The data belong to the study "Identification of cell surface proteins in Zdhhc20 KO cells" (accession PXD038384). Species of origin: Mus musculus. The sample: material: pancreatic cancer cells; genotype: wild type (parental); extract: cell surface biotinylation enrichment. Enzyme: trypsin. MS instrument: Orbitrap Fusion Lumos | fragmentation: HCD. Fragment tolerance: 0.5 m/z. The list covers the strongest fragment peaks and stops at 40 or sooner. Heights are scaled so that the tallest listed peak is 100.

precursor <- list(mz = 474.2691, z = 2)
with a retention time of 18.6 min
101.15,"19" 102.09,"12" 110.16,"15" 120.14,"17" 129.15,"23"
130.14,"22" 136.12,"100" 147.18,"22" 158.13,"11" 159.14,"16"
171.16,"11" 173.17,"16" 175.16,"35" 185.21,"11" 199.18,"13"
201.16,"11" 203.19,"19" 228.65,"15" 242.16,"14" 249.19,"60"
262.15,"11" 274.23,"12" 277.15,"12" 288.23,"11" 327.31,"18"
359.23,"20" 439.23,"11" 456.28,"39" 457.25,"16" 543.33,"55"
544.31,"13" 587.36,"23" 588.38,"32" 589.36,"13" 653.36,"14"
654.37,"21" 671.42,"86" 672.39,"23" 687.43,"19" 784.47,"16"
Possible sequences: {"YLQSPALR": "firm"}
Chemical formula: C43H70N12O12
Calculated mass: 946.5236 Da
Error: +0.0 ppm
Intensity explained: 50%
Bonds covered: 7 of 7
Observed mass: 946.524 Da
Order not fixed by the main ion series: none
Assignments:
101.15,"19"(?) 102.09,"12"(?) 110.16,"15"(?) 120.14,"17"(?) 129.15,"23"(?)
130.14,"22"(?) 136.12,"100"(?) 147.18,"22"(?) 158.13,"11"(y1-NH3) 159.14,"16"(?)
171.16,"11"(?) 173.17,"16"(?) 175.16,"35"(y1) 185.21,"11"(?) 199.18,"13"(?)
201.16,"11"(?) 203.19,"19"(?) 228.65,"15"(y4(2+)) 242.16,"14"(?) 249.19,"60"(a2)
262.15,"11"(?) 274.23,"12"(?) 277.15,"12"(b2) 288.23,"11"(y2) 327.31,"18"(?)
359.23,"20"(y3) 439.23,"11"(y4-NH3) 456.28,"39"(y4) 457.25,"16"(y4 13C) 543.33,"55"(y5)
544.31,"13"(y5 13C) 587.36,"23"(?) 588.38,"32"(?) 589.36,"13"(?) 653.36,"14"(y6-H2O)
654.37,"21"(y6-NH3) 671.42,"86"(y6) 672.39,"23"(y6 13C) 687.43,"19"(?) 784.47,"16"(y7)